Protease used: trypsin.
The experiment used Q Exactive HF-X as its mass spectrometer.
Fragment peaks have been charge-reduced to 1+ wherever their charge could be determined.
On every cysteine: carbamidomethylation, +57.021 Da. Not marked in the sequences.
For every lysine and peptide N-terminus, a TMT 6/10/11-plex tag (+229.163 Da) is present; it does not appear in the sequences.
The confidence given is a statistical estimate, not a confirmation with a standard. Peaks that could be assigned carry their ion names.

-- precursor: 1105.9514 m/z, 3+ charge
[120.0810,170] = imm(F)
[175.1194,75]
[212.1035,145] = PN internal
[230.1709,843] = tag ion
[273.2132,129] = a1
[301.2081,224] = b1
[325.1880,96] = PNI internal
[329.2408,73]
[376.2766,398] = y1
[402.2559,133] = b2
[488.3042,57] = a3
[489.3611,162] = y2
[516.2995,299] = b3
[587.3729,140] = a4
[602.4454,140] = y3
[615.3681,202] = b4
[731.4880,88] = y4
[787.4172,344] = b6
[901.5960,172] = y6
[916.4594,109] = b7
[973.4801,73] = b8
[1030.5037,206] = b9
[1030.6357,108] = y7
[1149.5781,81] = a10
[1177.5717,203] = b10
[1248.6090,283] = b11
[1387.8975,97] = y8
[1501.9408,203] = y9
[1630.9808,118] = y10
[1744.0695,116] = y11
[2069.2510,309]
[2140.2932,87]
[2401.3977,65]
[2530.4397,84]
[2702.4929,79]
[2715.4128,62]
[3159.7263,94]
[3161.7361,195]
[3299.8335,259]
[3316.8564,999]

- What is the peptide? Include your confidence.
  ATNVGDEGGFAPNILENKEGLELLK
Match confidence: 99%
Competing matches: none

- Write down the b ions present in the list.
  b1, b2, b3, b4, b6, b7, b8, b9, b10 and b11.

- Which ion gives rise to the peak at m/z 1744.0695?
  You are looking at y11 at m/z 1744.0695, which corresponds to the last 11 residues (LENKEGLELLK), charge 1+.